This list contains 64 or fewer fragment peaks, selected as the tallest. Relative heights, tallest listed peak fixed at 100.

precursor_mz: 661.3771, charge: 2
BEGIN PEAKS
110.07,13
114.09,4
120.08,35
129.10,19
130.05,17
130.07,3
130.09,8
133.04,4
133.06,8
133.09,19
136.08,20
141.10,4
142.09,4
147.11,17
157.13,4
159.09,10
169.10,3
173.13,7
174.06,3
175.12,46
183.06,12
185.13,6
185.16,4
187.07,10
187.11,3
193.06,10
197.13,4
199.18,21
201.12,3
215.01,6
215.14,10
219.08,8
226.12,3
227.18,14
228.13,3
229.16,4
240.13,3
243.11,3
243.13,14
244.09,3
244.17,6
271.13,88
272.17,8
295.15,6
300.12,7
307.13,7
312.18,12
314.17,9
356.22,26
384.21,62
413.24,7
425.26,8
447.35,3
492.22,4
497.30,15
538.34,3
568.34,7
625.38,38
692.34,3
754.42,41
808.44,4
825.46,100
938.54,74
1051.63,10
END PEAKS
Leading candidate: (+27.99)-LEILAESILHR
P(correct): 90%
Modifications: formylation on the N-terminus | Monoisotopic mass: 1320.7402 Da | Explained intensity: 68% | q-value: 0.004 | Precursor neutral mass: 1320.740 Da
Fragment annotation: 110.07 is immonium H, 114.09 is a1, 142.09 is b1, 157.13 is int. LA-CO, 173.13 is int. SI-CO, 175.12 is y1, 185.13 is int. LA, 199.18 is int. IL-CO, 201.12 is int. SI, 227.18 is int. IL, 243.13 is a2, 271.13 is b2, 295.15 is y2-NH3, 312.18 is y2, 314.17 is int. LAE, 356.22 is a3, 384.21 is b3, 413.24 is y7++, 425.26 is y3, 497.30 is b4, 538.34 is y4, 568.34 is b5, 625.38 is y5, 754.42 is y6, 825.46 is y7, 938.54 is y8, 1051.63 is y9

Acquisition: Organisms in this study: Spodoptera frugiperda and Trichoplusia ni. Cleaved with trypsin. Fragment m/z values are singly charged equivalents where a charge could be assigned, and as recorded otherwise.